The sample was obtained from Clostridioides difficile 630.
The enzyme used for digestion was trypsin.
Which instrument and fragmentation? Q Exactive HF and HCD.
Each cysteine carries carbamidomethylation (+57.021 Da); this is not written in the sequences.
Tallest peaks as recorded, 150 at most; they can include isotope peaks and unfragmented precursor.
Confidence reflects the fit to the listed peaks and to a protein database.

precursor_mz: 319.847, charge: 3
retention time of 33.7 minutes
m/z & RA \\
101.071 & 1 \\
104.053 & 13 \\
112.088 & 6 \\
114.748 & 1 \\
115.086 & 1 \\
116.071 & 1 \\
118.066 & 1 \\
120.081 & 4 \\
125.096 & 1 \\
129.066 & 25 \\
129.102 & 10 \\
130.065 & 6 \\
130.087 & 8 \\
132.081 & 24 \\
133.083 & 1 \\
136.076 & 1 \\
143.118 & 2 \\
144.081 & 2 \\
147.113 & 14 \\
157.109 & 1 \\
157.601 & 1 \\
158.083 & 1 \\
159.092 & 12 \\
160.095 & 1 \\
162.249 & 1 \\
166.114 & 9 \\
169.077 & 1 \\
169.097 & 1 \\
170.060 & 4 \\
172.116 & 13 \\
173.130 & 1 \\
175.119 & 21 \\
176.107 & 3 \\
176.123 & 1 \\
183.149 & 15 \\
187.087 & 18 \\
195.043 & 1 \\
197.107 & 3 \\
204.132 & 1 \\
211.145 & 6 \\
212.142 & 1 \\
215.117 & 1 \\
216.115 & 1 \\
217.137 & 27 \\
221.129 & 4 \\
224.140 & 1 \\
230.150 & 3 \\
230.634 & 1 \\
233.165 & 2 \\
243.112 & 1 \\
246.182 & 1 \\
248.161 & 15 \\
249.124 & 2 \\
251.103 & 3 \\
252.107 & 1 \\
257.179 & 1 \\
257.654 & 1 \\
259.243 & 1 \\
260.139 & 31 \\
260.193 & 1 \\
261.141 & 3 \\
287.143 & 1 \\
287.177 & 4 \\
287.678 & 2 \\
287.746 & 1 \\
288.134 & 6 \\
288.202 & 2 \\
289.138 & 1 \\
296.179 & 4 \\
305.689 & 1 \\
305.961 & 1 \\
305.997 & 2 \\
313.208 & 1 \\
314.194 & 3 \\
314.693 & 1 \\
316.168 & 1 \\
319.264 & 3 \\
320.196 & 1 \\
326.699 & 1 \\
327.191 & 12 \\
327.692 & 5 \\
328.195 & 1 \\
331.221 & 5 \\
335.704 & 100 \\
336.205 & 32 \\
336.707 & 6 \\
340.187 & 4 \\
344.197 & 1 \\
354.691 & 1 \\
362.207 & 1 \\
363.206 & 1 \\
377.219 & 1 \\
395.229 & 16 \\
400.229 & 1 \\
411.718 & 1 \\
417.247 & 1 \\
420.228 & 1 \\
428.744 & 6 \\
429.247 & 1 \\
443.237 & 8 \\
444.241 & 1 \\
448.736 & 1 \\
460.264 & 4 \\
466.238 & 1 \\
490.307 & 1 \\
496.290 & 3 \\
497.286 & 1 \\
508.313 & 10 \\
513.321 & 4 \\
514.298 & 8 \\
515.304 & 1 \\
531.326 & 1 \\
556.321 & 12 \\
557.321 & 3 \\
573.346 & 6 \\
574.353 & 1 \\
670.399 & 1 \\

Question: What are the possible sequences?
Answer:
* TWPLERR: secure

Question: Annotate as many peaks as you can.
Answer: 112.09 (imm. R-NH3), 157.11 (y(1)-H2O), 157.60 (y(2)-NH3++), 159.09 (imm. W), 160.10 (imm. W isotope), 166.11 (y(2)++), 175.12 (y(1)), 176.12 (y(1) isotope), 183.15 (internal-PL-CO), 211.15 (internal-PL), 224.14 (y(5)+++), 230.63 (y(3)++), 260.14 (a(2)), 261.14 (a(2) isotope), 287.18 (y(4)++), 287.68 (y(4)++ isotope), 288.13 (b(2)), 289.14 (b(2) isotope), 313.21 (y(2)-H2O), 314.19 (y(2)-NH3), 326.70 (y(5)-H2O++), 327.19 (y(5)-NH3++), 327.69 (y(5)-NH3++ isotope), 328.20 (y(5)-NH3++ 2nd isotope), 331.22 (y(2)), 335.70 (y(5)++), 336.21 (y(5)++ isotope), 336.71 (y(5)++ 2nd isotope), 340.19 (internal-PLE), 420.23 (y(6)-NH3++), 428.74 (y(6)++), 429.25 (y(6)++ isotope), 443.24 (y(3)-NH3), 444.24 (y(3)-NH3 isotope), 460.26 (y(3)), 496.29 (internal-PLER), 556.32 (y(4)-NH3), 557.32 (y(4)-NH3 isotope), 573.35 (y(4)), 574.35 (y(4) isotope), 670.40 (y(5))